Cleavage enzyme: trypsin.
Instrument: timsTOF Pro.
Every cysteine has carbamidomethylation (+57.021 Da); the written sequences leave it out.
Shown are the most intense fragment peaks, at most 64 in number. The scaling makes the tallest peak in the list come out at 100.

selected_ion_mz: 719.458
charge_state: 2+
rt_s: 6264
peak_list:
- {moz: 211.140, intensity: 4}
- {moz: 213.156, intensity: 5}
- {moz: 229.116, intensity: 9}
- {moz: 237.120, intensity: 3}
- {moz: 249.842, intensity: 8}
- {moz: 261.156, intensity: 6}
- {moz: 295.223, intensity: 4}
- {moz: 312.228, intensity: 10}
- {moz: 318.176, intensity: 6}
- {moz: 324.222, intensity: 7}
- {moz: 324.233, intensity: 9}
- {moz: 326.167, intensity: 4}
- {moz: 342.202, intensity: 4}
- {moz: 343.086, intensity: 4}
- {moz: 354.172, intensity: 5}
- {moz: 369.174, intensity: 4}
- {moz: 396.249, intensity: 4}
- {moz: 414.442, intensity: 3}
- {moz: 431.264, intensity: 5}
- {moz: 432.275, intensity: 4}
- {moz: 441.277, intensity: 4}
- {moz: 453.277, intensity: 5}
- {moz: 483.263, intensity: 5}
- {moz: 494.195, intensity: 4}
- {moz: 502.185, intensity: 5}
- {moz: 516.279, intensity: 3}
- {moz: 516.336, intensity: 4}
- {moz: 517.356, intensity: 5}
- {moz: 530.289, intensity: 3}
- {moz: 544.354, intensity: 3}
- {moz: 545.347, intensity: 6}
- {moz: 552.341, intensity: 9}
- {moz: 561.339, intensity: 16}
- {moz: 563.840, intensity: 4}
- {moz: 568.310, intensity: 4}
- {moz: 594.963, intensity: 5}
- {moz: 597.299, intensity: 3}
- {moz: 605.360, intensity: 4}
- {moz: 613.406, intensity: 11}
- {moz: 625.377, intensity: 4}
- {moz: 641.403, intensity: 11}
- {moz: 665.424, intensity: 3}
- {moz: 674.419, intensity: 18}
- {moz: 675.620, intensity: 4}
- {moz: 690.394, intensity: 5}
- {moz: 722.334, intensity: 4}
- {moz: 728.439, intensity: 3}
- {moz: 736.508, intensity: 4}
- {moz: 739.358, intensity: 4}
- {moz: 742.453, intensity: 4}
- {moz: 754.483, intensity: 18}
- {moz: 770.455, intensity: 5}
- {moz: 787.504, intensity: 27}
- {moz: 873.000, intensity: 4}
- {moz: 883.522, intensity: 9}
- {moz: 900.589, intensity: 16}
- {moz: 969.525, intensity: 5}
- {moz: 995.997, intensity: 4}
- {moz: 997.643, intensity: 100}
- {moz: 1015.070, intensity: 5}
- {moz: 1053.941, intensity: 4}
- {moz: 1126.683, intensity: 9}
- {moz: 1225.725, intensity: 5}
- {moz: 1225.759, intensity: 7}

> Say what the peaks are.
561.34 y5; 674.42 y6 +L; 787.50 y7 +L; 900.59 y8 +L; 997.64 y9 +P; 1126.68 y10 +E; 563.84 y10++; 1225.76 y11 +V; 213.16 b2 +LV; 312.23 b3 +V; 441.28 b4 +E; 229.12 internal VE; 431.26 internal LLGF; 641.40 internal PLLLGF

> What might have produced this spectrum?
1) LVVEPLLLGFLPK (0.99)

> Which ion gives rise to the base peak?
m/z 997.643 represents y9, namely the last 9 residues (PLLLGFLPK), charge 1+.

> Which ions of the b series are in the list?
b2, b3 and b4.